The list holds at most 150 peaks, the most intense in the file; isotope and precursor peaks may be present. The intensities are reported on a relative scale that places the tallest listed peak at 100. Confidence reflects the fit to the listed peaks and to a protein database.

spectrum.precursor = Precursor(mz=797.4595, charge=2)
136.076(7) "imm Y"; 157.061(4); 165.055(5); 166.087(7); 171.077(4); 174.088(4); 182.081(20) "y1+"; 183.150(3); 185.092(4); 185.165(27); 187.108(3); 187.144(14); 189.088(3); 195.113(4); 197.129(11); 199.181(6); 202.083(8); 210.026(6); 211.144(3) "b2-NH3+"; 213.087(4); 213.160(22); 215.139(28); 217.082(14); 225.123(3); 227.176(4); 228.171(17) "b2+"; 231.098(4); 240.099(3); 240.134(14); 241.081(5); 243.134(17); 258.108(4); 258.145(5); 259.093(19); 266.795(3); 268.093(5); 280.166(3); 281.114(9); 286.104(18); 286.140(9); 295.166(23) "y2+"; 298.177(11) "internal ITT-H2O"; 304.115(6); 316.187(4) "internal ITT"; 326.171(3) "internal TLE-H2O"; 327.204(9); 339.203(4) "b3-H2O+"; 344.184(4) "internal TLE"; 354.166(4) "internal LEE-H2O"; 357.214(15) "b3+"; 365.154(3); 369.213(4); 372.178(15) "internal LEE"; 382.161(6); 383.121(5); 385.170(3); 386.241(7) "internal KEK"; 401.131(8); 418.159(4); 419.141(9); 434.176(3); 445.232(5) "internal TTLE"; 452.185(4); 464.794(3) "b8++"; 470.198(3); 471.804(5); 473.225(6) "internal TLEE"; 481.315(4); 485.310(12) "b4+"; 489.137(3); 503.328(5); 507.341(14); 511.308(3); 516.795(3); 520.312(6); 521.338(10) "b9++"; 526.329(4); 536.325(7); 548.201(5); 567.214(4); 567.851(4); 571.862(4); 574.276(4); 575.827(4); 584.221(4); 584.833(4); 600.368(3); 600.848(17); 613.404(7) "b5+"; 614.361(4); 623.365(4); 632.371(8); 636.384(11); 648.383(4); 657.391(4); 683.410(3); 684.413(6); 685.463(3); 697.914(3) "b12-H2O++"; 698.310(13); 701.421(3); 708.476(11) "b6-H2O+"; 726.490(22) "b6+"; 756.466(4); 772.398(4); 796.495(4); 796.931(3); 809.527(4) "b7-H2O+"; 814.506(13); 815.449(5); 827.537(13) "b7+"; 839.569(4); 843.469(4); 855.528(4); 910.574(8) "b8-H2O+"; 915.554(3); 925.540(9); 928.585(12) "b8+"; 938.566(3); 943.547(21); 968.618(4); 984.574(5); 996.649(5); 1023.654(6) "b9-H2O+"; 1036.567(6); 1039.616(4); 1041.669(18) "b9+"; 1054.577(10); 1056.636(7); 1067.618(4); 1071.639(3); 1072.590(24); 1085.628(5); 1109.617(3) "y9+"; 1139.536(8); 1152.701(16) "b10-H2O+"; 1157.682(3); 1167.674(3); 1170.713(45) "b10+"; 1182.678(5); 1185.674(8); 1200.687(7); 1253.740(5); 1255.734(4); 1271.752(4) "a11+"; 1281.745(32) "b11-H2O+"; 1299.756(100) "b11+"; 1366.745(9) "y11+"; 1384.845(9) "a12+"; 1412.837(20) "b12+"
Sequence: VKEKKITTLEEIY
Assignment confidence: 99%
Modified residues: none; Molecular formula: C73H124N16O23; Monoisotopic mass: 1592.9025 Da; Precursor error: +1.2 ppm; Bonds covered: 11 of 12; Species: Caenorhabditis elegans; Measured neutral mass: 1592.904 Da

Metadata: The sample comes from Caenorhabditis elegans. Recorded for this sample: strain: syp-4::ha(ie29); gfp::cosa-1(meIs8); genotype: HA-tagged SYP-4, GFP-tagged COSA-1; material: meiotic nuclei from germline; time: young adult (48 hours after L1); medium: peptone-enriched nematode growth medium with E. coli OP50; treatment: bait: anti-HA antibody (SYP-4::HA); extract: anti-HA immunoprecipitation, in-gel digestion. Protease for the digest: chymotrypsin.